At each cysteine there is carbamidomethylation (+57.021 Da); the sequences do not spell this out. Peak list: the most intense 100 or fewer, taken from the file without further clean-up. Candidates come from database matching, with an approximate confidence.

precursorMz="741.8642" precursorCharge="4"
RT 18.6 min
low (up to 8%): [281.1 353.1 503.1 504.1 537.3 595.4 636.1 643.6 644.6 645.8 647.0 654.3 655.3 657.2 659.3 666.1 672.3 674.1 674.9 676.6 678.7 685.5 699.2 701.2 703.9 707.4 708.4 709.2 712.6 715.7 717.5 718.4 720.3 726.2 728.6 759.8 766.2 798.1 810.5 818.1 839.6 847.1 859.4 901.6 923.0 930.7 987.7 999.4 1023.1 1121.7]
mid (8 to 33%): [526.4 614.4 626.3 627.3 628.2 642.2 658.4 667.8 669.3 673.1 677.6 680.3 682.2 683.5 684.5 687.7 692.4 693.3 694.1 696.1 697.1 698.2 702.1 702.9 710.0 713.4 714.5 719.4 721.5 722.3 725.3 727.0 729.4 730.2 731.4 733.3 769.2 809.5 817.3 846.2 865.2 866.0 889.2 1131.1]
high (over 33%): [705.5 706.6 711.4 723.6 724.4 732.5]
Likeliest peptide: AAGTAGSGSGSGSGSAALSSRPAGAASGAPAPHAGR
Confidence in the match: very strong, 99%
PTMs: none; Explained intensity: 15%; Backbone bonds with an ion: 11 of 35; From protein: Gamma-tubulin complex component (CHLRE_12g525500v5, A0A2K3D4D4); Species: Chlamydomonas reinhardtii; Neutral mass: 2963.428 Da; Stretches of unproven order: A1-A5, G8-S9, G10-S13, G14-A16, S19-A26, S27-A29, P30-A31, P32-R36
What each peak is: 537.3 -> y5 | 705.5 -> y7 | 809.5 -> y18 2+ | 866.0 -> y19 2+ | 901.6 -> y20 2+ | 673.1 -> y23 3+ | 769.2 -> y27 3+ | 817.3 -> y29 3+ | 846.2 -> y30 3+ | 865.2 -> y31 3+ | 1023.1 -> b26 2+ | 642.2 -> b9-H2O

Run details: The biological source of the sample is Chlamydomonas reinhardtii. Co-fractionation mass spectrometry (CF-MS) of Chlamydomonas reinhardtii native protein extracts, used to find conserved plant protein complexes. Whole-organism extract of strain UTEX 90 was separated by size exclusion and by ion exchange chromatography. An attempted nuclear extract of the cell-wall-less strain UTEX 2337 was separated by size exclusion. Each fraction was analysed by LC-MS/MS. Sample details: run type: fraction series; material: whole cells; fraction: 50. The proteins underwent trypsin digestion. Precursor fragmentation: CID. The fragment scans are low resolution (about ±0.5 m/z).